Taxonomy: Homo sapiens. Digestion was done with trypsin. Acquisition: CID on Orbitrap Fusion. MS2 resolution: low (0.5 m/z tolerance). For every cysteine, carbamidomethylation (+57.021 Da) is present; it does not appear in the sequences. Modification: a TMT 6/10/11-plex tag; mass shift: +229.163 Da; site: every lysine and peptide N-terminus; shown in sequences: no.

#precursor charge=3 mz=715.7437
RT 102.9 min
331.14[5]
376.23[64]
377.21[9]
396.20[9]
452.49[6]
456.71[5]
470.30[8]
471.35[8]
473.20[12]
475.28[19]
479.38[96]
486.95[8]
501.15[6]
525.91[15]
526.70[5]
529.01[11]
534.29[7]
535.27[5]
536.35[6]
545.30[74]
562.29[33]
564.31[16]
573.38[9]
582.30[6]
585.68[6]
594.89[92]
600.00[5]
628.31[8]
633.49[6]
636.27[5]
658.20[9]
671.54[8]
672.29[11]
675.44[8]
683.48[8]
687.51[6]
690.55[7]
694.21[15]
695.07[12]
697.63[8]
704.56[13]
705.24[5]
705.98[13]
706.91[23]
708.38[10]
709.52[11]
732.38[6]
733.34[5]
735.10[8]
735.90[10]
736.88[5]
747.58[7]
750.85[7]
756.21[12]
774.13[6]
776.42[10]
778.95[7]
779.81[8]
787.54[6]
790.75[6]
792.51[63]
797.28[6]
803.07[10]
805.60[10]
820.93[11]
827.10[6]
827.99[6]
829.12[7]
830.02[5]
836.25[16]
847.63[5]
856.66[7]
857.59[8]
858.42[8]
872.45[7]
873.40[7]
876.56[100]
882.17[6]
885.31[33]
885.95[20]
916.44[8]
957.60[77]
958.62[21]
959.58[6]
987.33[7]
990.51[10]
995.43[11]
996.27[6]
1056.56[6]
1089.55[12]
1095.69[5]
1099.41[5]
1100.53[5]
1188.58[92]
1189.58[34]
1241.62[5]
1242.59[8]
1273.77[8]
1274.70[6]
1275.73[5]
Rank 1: IEESSSQVVPQGISVK
Estimated confidence: 0.99
PTMs: only the fixed ones
Chemical formula: C88[13C]8H163N21[15N]2O31
Theoretical neutral mass: 2144.2094 Da
Error: -0.1 ppm
Backbone bonds with an ion: 8 of 15
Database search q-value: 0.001
Protein's organism: Homo sapiens
Residues the ladder does not order: I1-Q7, P10-Q11
Matched peaks:
  376.23 y1
  475.28 y2
  562.29 y3
  675.44 y4
  732.38 y5
  957.60 y7
  479.38 y7++
  1056.56 y8
  529.01 y8++
  990.51 b7
  1089.55 b8
  545.30 b8++
  1188.58 b9
  594.89 b9++
  735.90 b12++
  792.51 b13++
  836.25 b14++
  885.31 b15++
  876.56 b15-H2O++
  573.38 a3
  377.21 y1 M+1
  958.62 y7 M+1
  1189.58 b9 M+1